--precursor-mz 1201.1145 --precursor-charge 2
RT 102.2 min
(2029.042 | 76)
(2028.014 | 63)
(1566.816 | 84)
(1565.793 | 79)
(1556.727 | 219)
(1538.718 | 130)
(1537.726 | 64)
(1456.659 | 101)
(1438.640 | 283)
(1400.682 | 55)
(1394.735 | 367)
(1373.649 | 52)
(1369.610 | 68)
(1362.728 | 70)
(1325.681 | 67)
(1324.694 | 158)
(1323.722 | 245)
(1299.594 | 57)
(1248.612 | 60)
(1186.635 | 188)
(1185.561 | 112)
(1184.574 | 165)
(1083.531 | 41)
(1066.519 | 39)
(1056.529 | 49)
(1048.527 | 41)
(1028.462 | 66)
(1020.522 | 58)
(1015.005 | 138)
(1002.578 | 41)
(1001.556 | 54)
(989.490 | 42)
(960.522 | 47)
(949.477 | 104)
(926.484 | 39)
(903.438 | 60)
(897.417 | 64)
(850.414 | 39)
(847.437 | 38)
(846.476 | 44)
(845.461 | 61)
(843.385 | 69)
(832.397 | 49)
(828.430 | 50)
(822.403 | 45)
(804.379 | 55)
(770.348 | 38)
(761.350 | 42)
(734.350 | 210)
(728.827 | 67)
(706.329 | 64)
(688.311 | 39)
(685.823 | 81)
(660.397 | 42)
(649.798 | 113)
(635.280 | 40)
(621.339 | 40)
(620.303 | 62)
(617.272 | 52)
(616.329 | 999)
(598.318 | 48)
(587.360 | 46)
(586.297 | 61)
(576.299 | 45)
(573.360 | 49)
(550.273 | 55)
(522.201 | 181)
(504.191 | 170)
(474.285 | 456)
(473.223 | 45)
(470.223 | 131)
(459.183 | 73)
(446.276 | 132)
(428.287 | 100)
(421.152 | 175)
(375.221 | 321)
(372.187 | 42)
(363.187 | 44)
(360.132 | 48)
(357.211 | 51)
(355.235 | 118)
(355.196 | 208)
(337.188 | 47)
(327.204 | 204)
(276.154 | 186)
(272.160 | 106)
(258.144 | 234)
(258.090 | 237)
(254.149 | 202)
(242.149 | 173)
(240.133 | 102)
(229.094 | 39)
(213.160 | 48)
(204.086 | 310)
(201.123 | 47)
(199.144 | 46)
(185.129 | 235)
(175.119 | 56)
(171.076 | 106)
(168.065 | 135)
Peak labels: 276.154 (y2 +EK), 375.221 (y3 +V), 474.285 (y4 +V), 573.360 (y5 +V), 660.397 (y6 +S), 845.461 (y8 +NA), 1001.556 (y10 +GV), 1186.635 (y12 +NA), 1323.722 (y13 +H), 1394.735 (y14 +A), 2029.042 (y19), 1015.005 (y19 2+), 185.129 (b2 +AL), 272.160 (b3 +S), 1400.682 (b13), 1556.727 (b15 +GV), 258.144 (y2-H2O), 357.211 (y3-H2O), 828.430 (y8-NH3), 1056.529 (y20-H2O 2+), 254.149 (b3-H2O), 355.196 (b4-H2O), 989.490 (b9-H2O), 1538.718 (b15-H2O), 372.187 (int. VNAS), 421.152 (int. PC(cam)Y), 522.201 (int. TPC(cam)Y), 635.280 (int. PC(cam)YTI)
Likeliest peptide: ALSTPC(cam)YTIAHNAGVNASVVVEK
Conf.: 0.99
Mods: carbamidomethylation on C6 | Molecular formula: C104H169N29O34S | Precursor error: +1.5 ppm | Cleavages seen: 13 of 22 | Measured neutral mass: 2400.214 Da

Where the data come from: Taxonomy: Schistosoma mansoni. Experimental condition: material: male posterior third (back end); time: adult, 45 days after mouse infection; sex: male. The protease here was trypsin.